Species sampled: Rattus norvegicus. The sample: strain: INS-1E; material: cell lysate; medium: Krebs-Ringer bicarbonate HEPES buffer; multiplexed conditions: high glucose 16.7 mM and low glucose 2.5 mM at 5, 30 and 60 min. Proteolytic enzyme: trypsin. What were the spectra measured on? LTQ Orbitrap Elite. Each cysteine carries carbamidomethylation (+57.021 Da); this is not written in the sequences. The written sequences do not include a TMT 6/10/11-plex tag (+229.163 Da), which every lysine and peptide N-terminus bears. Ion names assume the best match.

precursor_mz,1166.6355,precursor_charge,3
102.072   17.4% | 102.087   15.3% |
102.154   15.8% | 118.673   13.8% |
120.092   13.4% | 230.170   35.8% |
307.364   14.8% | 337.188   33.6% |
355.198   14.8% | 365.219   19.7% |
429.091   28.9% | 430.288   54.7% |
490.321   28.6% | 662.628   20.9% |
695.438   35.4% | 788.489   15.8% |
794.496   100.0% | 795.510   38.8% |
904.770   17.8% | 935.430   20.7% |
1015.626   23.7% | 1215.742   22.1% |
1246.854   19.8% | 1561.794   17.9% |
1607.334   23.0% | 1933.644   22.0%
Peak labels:
y2 +NK	490.321
y5 +NAI	788.489
y7 +NL	1015.626
y9 +SI	1215.742
b2 +TV	430.288
b5 +PPA	695.438
b6 +V	794.496
internal PGVT	355.198
internal VPPA	365.219
intact tag	230.170
Potential peptides: {"TVPPAVPGVTFLSGGQSEEEASINLNAINK": "60%", "another sequence or form": "40%"}